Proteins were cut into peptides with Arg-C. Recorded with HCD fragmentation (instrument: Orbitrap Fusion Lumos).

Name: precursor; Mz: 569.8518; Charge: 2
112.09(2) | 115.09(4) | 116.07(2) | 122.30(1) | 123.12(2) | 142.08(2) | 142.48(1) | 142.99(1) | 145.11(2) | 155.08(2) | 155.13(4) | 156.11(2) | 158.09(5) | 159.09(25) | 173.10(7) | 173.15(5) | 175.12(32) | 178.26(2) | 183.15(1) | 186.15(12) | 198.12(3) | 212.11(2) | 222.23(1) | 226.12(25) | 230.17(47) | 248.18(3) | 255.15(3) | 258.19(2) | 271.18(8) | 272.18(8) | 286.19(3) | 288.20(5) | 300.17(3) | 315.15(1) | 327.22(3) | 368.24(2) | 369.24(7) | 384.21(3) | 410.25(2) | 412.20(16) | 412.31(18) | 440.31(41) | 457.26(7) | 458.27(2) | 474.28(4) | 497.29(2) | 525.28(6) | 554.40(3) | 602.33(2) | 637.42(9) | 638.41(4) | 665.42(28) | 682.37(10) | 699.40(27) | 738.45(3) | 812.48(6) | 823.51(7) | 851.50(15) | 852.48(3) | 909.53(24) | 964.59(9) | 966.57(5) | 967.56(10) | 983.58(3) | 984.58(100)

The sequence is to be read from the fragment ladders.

With m/z 569.8518 and charge 2+, the precursor has a neutral mass of 1137.689 Da.

y fragments, read from the C-terminus, starting with one water and one proton (19.018):
y1 175.12: +156.10 = R
y2 288.20: +113.08 = L/I
y3 474.28: +186.08 = W
y4 602.33: +128.05 = Q
y5 699.40: +97.07 = P
y6 812.48: +113.08 = L/I
Between the last y ion and the whole peptide (MH+): 326.22 = P with the terminal +229.16

b ladder, starting at 1.007 for a proton, read from the N-terminus:
b1 327.22: +326.21 = P with the terminal +229.16
b2 440.31: +113.09 = L/I
b4 665.42: +225.11 = a mass that would fit P + Q
b5 851.50: +186.08 = W
b6 964.59: +113.09 = L/I
Step from the last b ion to MH+ less water: 156.10 = R

The match is (+229.16)-PIPQWIR (calculated mass 1137.686 Da). Note that the steps do not separate L from I.

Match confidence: 99%
Labelled peaks: 112.09 is R-NH3 immonium, 158.09 is y1-NH3, 159.09 is W immonium, 175.12 is y1, 198.12 is int(PQ-CO), 226.12 is int(PQ), 230.17 is cleaved tag, 271.18 is y2-NH3, 272.18 is int(WI-CO), 288.20 is y2, 300.17 is int(WI), 327.22 is b1, 412.20 is int(PQW), 412.31 is a2, 440.31 is b2, 457.26 is y3-NH3, 474.28 is y3, 525.28 is int(IPQW), 602.33 is y4, 637.42 is a4, 665.42 is b4, 682.37 is y5-NH3, 699.40 is y5, 812.48 is y6, 823.51 is a5, 851.50 is b5, 964.59 is b6